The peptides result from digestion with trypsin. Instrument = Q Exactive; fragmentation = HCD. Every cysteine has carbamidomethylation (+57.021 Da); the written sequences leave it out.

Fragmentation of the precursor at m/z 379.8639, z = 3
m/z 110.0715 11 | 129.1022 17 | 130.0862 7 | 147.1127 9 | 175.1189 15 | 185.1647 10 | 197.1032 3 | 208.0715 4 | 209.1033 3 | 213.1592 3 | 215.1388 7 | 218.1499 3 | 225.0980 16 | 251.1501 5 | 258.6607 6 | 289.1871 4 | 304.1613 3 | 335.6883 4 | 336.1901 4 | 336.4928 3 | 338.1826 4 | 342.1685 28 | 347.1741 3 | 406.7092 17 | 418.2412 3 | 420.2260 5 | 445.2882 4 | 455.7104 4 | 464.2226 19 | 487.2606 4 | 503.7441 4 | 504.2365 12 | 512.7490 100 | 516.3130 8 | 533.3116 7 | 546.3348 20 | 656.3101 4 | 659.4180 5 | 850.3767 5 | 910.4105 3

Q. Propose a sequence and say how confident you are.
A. LPDRSQHER
Certainty: near certain
Also possible: -

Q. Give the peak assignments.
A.
512.7490,y(8) 2+
342.1685,y(8) 3+
464.2226,y(7) 2+
406.7092,y(6) 2+
175.1189,y(1)
504.2365,y(8)-NH3 2+
110.0715,imm H
656.3101,y(5)
503.7441,y(8)-H2O 2+
455.7104,y(7)-NH3 2+
304.1613,y(2)
910.4105,y(7)-NH3
Probable second peptide in the scan: SHIMAAK [z=2] - y(1) 147.1127, y(2) 218.1499, b(2) 225.0980, y(3) 289.1871, b(3) 338.1826, y(4) 420.2260, y(5) 533.3116